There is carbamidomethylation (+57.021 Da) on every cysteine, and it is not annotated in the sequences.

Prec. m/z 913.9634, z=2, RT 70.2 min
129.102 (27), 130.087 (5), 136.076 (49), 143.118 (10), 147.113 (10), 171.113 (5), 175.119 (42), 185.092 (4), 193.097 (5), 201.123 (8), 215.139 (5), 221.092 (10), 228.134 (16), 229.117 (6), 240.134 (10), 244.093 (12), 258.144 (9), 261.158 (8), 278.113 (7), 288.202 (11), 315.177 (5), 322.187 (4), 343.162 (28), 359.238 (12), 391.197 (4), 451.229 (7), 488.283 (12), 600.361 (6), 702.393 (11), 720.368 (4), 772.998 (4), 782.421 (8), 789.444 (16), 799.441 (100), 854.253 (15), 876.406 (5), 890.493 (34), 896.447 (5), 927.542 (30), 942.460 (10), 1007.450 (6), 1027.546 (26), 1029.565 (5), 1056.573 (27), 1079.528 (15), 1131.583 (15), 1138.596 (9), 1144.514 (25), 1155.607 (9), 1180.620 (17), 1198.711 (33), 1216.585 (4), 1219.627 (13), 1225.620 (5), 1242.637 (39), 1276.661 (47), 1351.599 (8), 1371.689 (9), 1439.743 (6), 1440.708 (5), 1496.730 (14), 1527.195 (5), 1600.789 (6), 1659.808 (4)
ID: VQDLESQHTSTLEALR (near certain, 99%)
Mods: none
Chemical formula: C76H127N23O29
Theoretical neutral mass: 1825.9170 Da
Mass error: -2.6 ppm
Explained intensity: 29%
Cleavages seen: 12 of 15
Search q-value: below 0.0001
Annotated peaks:
175.119 y1
228.134 b2
288.202 y2
343.162 b3
359.238 y3
488.283 y4
789.444 y7
890.493 y8
1027.546 y9
1138.596 y10-NH3
1155.607 y10
1225.620 y11-NH3
1242.637 y11
1371.689 y12

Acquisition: The sample was obtained from Schistosoma mansoni. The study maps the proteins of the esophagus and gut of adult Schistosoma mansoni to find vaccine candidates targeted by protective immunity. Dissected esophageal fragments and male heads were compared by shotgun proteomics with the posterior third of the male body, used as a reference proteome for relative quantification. The sample: material: male posterior third (back end); time: adult, 45 days after mouse infection; sex: male. The enzyme used for digestion was trypsin.